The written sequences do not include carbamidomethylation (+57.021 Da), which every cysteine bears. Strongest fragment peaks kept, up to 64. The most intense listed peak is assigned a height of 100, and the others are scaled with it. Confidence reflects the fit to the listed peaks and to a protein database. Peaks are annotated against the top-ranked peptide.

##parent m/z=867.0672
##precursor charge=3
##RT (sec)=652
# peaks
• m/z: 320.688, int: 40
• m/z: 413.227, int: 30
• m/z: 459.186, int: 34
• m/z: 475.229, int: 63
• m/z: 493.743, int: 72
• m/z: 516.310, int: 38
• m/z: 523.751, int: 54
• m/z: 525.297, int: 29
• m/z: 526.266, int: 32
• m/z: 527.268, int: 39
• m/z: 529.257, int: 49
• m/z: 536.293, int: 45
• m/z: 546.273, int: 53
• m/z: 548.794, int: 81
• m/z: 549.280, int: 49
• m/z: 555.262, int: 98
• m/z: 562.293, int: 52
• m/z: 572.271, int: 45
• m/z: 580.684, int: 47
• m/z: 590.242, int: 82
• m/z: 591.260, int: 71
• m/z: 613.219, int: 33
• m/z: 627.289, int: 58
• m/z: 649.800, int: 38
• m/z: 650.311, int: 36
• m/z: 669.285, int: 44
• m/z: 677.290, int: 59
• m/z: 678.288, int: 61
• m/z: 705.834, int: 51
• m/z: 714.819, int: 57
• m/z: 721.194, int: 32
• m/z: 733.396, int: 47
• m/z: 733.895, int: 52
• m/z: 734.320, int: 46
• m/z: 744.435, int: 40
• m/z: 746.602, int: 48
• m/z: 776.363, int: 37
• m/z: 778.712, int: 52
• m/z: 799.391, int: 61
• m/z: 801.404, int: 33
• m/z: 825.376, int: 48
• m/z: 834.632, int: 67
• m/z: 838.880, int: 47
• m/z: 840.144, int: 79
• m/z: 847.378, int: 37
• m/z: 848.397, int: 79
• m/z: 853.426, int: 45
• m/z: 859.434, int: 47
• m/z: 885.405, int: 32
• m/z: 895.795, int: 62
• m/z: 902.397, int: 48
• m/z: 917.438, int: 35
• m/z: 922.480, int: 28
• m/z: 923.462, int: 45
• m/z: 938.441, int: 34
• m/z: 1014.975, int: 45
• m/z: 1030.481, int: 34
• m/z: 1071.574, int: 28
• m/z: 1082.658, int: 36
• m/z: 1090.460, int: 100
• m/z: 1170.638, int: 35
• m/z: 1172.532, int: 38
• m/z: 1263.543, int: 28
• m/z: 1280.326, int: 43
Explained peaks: 475.229: y4, 590.242: y5, 677.290: y6, 776.363: y7, 847.378: y8, 1090.460: y10, 459.186: b4, 572.271: b5, 799.391: b7, 1172.532: y11-NH3, 669.285: b6-NH3
Best candidate: [-17.0265]-QYPSLNLYAYDVVNEAVSDDANR (prob. 90%)
Elemental formula: C114H167N29O41; Theoretical neutral mass: 2598.1874 Da; Precursor neutral mass: 2598.180 Da; Residues the ladder does not order: Q1-S4, N6-L7, Y8-V13, N14-E15, D20-R23

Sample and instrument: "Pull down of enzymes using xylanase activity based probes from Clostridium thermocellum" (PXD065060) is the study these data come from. The sample material stems from Acetivibrio thermocellus DSM 2360. Recorded for this sample: strain: DSM 2360; material: secretome; medium: MTC medium with cellobiose. Proteolytic enzyme: trypsin. Analysis was carried out on timsTOF HT.